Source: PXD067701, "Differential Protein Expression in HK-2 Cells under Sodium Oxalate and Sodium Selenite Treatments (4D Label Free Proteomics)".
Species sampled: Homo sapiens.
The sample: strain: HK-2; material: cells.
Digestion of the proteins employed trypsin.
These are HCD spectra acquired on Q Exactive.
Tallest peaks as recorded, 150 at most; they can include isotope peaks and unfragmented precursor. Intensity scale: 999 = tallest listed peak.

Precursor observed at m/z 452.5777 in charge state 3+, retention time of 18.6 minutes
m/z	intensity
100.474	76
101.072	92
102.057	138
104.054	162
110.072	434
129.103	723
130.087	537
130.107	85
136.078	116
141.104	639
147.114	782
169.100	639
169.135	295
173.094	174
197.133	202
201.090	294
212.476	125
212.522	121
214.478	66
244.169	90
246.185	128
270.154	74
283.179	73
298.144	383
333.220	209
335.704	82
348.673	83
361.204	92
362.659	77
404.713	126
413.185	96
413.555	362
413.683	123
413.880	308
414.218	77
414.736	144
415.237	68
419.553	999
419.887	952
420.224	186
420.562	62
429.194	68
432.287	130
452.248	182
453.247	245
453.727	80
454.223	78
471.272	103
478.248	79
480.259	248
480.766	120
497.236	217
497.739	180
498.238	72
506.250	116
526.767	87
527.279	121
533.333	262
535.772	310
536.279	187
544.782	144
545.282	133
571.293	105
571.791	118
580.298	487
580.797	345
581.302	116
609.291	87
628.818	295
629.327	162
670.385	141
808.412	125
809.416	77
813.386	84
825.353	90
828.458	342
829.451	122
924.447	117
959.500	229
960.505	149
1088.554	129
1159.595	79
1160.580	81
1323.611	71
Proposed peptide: VPAEMGTHTVSVK
Certainty: 99%
Next best: none close
Precursor mass error: +14.6 ppm
Share of listed intensity explained: 62%
Bond coverage: 11 of 12
Source protein: Filamin-A (FLNA, P21333)
Residues: 2203-2215
Protein's organism: Homo sapiens
Peak identities: 147.114 = y1; 246.185 = y2; 333.220 = y3; 432.287 = y4; 533.333 = y5; 670.385 = y6; 335.704 = y6++; 828.458 = y8; 414.736 = y8++; 959.500 = y9; 480.259 = y9++; 1088.554 = y10; 544.782 = y10++; 1159.595 = y11; 580.298 = y11++; 628.818 = y12++; 419.553 = y12+++; 197.133 = b2; 924.447 = b9; 129.103 = y1-H2O; 130.087 = y1-NH3; 535.772 = y10-H2O++; 571.293 = y11-H2O++; 571.791 = y11-NH3++; 169.135 = a2; 298.144 = internal-PAE; 102.057 = imm E; 104.054 = imm M; 110.072 = imm H; 130.107 = y1-H2O 13C; 415.237 = y8++ 13C; 419.887 = y12+++ 13C; 420.224 = y12+++ 13C2; 420.562 = y12+++ 13C3; 536.279 = y10-H2O++ 13C; 545.282 = y10++ 13C; 580.797 = y11++ 13C; 581.302 = y11++ 13C2; 960.505 = y9 13C